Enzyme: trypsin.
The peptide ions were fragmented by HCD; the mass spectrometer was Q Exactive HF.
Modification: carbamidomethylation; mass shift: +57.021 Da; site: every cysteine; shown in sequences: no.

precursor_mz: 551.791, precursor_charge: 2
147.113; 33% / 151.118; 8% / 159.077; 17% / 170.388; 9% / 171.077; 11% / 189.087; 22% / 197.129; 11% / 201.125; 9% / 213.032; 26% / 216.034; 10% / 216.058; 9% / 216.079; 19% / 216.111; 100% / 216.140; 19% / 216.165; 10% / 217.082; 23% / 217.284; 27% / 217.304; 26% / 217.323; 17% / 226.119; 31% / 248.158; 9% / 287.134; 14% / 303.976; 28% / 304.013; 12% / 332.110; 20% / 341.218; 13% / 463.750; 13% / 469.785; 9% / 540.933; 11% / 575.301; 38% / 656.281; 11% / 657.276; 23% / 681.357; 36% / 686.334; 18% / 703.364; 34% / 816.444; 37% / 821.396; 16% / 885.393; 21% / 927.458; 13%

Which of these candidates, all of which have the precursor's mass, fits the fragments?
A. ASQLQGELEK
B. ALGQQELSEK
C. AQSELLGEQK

Answer: A
b and y ions with a match: 6 for A, 1 for B and 3 for C.

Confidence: 0.99
Fragment matches:
575.30  y5
816.44  y7
703.36  y6
147.11  y1
686.33  y6-NH3
159.08  b2
287.13  b3
463.75  y8-H2O²⁺